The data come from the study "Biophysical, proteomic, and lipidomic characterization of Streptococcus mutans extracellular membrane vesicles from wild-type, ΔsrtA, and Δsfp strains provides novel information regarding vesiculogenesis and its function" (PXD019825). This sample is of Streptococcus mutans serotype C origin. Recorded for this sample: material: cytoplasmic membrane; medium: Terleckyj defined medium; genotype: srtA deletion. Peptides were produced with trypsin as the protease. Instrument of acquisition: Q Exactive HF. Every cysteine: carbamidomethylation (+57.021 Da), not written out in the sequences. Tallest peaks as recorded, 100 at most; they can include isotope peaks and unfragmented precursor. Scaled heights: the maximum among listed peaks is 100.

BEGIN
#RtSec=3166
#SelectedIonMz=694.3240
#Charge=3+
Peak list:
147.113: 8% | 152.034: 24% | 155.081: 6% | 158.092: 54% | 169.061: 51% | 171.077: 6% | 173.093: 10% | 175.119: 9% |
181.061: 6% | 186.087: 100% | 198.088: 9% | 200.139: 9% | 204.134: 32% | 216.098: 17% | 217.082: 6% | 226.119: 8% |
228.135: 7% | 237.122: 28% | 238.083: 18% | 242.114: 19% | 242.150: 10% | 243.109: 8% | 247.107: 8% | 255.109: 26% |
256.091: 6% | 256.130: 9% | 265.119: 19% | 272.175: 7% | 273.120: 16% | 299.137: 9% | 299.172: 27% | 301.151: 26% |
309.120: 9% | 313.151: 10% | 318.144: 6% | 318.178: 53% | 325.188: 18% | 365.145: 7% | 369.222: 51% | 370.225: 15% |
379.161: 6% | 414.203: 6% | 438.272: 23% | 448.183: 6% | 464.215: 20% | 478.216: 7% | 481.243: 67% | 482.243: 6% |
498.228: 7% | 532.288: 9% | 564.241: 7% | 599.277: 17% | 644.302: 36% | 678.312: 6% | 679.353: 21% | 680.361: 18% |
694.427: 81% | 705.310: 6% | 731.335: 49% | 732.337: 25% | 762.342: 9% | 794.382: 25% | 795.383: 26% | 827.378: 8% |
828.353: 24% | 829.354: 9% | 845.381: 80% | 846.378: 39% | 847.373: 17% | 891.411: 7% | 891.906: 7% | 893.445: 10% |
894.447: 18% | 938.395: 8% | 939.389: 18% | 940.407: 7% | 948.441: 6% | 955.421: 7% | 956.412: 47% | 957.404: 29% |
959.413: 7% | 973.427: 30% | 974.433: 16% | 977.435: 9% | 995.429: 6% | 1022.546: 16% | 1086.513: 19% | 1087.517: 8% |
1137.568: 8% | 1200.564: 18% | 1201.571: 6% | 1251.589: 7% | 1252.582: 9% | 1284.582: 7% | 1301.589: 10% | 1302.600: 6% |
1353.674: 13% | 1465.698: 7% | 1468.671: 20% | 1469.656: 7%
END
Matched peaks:
147.11 → y1
155.08 → int(AT-H2O)
158.09 → a2
169.06 → b2-NH3
173.09 → int(AT)
186.09 → b2
198.09 → int(QS-H2O)
200.14 → int(NL-CO)
204.13 → y2
216.10 → int(QS)
228.14 → int(NL)
237.12 → int(TY-CO)
242.15 → int(LQ)
243.11 → int(QN)
247.11 → int(TY-H2O)
255.11 → b3-H2O
256.09 → b3-NH3
265.12 → int(TY)
273.12 → b3
301.15 → y3-NH3
318.18 → y3
365.15 → int(NSY)
379.16 → int(YTN)
464.22 → y4-NH3
478.22 → y8-H2O^2
481.24 → y4
482.24 → y4+i
498.23 → b6-H2O
599.28 → b7-H2O
644.30 → y5
731.34 → y6
732.34 → y6+i
762.34 → b8-H2O
827.38 → y7-H2O
828.35 → y7-NH3
829.35 → y7-NH3+i
845.38 → y7
846.38 → y7+i
948.44 → y17^2
955.42 → y8-H2O
956.41 → y8-NH3
973.43 → y8
974.43 → y8+i
977.44 → b10-H2O
995.43 → b10
1086.51 → y9
1087.52 → y9+i
1200.56 → y10
1201.57 → y10+i
1284.58 → y11-NH3
1301.59 → y11
1302.60 → y11+i
Proposed sequence: GQSATATYTNLQNSYYNGK - 0.99
Theoretical neutral mass: 2079.9498 Da
Explained intensity: 61%
Cleavages seen: 13 of 18
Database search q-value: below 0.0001
Precursor neutral mass: 2079.950 Da
Probable second peptide in the scan: NAIANQDTDDKVDFYPPR, 3+, precursor 693.66. Ions: y1 175.12, b3 299.17, y3 369.22, y4 532.29, y5 679.35, y6 794.38, y7 893.45